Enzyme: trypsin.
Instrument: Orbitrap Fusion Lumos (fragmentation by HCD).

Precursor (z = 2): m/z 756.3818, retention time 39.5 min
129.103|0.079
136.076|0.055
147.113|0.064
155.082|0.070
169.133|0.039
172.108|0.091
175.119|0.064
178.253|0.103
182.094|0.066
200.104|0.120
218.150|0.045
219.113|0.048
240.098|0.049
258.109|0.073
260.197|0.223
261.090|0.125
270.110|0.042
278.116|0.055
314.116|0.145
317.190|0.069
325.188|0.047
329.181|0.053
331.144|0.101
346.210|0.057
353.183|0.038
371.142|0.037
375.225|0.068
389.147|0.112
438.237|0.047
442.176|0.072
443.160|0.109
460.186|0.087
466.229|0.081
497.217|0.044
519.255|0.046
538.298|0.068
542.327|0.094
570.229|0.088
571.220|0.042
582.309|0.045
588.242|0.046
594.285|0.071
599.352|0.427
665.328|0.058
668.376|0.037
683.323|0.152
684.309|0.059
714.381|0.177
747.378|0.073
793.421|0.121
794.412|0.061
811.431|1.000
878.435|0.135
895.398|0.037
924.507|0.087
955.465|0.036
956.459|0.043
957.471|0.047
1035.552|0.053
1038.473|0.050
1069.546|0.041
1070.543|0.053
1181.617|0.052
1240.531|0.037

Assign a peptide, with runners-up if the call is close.
1) QAMEQLPDGPVQAK (99%)

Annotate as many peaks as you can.
129.103 -> y1-H2O; 147.113 -> y1; 155.082 -> int(GP); 172.108 -> a2; 182.094 -> b2-H2O; 200.104 -> b2; 218.150 -> y2; 240.098 -> int(EQ-H2O); 258.109 -> int(EQ); 261.090 -> int(ME); 270.110 -> int(PDG); 314.116 -> b3-NH3; 325.188 -> int(PVQ); 329.181 -> y3-NH3; 331.144 -> b3; 346.210 -> y3; 371.142 -> int(MEQ-H2O); 389.147 -> int(MEQ); 442.176 -> b4-H2O; 443.160 -> b4-NH3; 460.186 -> b4; 466.229 -> int(PDGPV); 542.327 -> y5; 570.229 -> b5-H2O; 571.220 -> b5-NH3; 582.309 -> y11-H2O^2; 588.242 -> b5; 594.285 -> int(PDGPVQ); 599.352 -> y6; 683.323 -> b6-H2O; 684.309 -> b6-NH3; 714.381 -> y7; 747.378 -> p-H2O^2; 793.421 -> y8-H2O; 794.412 -> y8-NH3; 811.431 -> y8; 895.398 -> b8-H2O; 924.507 -> y9; 1035.552 -> y10-NH3; 1181.617 -> y11

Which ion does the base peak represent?
The signal at m/z 811.431 corresponds to y8, namely the last 8 residues (PDGPVQAK), charge 1+.

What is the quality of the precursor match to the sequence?
The expected m/z is 756.3798, making the error +2.7 ppm.

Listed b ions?
b2, b3, b4 and b5.